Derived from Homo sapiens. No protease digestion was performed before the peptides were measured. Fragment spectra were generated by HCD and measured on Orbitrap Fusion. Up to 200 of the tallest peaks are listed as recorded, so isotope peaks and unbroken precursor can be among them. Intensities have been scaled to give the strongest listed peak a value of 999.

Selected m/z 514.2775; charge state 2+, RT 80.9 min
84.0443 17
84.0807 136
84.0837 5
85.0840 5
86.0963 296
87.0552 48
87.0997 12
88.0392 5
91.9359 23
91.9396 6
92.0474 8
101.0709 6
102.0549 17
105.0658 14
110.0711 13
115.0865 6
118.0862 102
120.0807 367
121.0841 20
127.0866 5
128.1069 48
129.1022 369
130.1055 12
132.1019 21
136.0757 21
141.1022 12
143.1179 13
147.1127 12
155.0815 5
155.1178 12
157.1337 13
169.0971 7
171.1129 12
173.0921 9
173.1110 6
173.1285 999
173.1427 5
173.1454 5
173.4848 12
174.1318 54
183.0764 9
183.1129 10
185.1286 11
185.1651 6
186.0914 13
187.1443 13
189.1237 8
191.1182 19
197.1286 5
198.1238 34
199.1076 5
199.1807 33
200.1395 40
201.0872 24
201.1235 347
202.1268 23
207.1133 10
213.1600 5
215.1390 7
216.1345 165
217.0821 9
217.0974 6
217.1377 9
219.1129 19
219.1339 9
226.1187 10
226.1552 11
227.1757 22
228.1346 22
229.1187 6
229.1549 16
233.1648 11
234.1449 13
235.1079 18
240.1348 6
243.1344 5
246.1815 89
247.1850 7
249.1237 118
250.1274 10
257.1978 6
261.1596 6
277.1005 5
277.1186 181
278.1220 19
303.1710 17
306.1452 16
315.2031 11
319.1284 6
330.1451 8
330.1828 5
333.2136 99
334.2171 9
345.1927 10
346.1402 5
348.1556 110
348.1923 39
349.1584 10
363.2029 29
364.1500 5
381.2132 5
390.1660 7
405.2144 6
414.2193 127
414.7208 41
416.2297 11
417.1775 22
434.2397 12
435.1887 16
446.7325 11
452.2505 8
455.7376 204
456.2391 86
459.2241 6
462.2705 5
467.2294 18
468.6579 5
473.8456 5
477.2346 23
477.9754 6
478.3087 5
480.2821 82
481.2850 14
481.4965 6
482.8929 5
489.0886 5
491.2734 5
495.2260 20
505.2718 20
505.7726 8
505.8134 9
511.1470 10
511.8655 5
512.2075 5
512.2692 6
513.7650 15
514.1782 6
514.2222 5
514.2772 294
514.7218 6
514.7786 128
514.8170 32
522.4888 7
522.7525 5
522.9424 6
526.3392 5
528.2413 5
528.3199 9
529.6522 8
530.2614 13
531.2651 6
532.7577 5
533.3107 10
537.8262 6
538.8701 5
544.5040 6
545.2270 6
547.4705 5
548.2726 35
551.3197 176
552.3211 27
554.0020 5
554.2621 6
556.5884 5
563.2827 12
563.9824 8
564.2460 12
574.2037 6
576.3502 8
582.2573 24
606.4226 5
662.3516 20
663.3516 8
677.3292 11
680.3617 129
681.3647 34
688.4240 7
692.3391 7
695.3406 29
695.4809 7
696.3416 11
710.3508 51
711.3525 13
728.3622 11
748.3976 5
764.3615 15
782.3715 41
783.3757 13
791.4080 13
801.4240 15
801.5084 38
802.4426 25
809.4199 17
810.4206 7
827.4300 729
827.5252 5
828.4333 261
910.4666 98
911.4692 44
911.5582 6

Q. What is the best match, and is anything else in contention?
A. SIFEAFSKV 0.99

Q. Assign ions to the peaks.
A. imm(E-H2O) = 84.0443 | imm(K-NH3) = 84.0807 | imm(K-NH3) isotope = 85.0840 | imm(L/I) = 86.0963 | imm(L/I) isotope = 87.0997 | imm(E) = 102.0549 | y_1 = 118.0862 | imm(F) = 120.0807 | imm(F) isotope = 121.0841 | int EA-CO = 173.0921 | a_2 = 173.1285 | int EA-H2O = 183.0764 | b_2-H2O = 183.1129 | int AF-CO = 191.1182 | int SK-H2O = 198.1238 | int EA = 201.0872 | b_2 = 201.1235 | b_2 isotope = 202.1268 | int FS-CO = 207.1133 | int SK = 216.1345 | int FS-H2O = 217.0974 | int SK isotope = 217.1377 | int AF = 219.1129 | y_2-NH3 = 229.1549 | int IF-CO = 233.1648 | int FS = 235.1079 | y_2 = 246.1815 | y_2 isotope = 247.1850 | int FE-CO = 249.1237 | int FE-CO isotope = 250.1274 | int IF = 261.1596 | int FE = 277.1186 | int FE isotope = 278.1220 | int AFS = 306.1452 | y_3-H2O = 315.2031 | int FEA-H2O = 330.1451 | b_3-H2O = 330.1828 | y_3 = 333.2136 | y_3 isotope = 334.2171 | int FSK-H2O = 345.1927 | int FEA = 348.1556 | b_3 = 348.1923 | int FEA isotope = 349.1584 | int FSK = 363.2029 | y_7-H2O++ = 405.2144 | y_7++ = 414.2193 | y_7++ isotope = 414.7208 | int AFSK = 434.2397 | int EAFS = 435.1887 | b_8-H2O++ = 446.7325 | b_8++ = 455.7376 | b_8++ isotope = 456.2391 | b_4-H2O = 459.2241 | y_4-H2O = 462.2705 | b_4 = 477.2346 | y_4 = 480.2821 | y_4 isotope = 481.2850 | int FEAF = 495.2260 | parent-H2O++ = 505.2718 | parent-H2O++ isotope = 505.7726 | parent++ = 514.2772 | parent++ isotope = 514.7786 | b_5-H2O = 530.2614 | b_5-H2O isotope = 531.2651 | y_5-H2O = 533.3107 | b_5 = 548.2726 | y_5 = 551.3197 | y_5 isotope = 552.3211 | y_6-H2O = 662.3516 | y_6-H2O isotope = 663.3516 | b_6-H2O = 677.3292 | y_6 = 680.3617 | y_6 isotope = 681.3647 | b_6 = 695.3406 | b_6 isotope = 696.3416 | b_7-H2O = 764.3615 | b_7 = 782.3715 | b_7 isotope = 783.3757 | y_7-H2O = 809.4199 | y_7-H2O isotope = 810.4206 | y_7 = 827.4300 | y_7 isotope = 828.4333 | b_8 = 910.4666 | b_8 isotope = 911.4692

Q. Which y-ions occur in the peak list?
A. y1, y2, y3, y4, y5, y6 and y7.

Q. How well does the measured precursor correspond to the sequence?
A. Theoretical m/z 514.2766; mass error +1.8 ppm.

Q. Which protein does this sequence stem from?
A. Ras-related GTP-binding protein C (RRAGC, Q9HB90), residues 224 to 232 (shared; other genes: 1).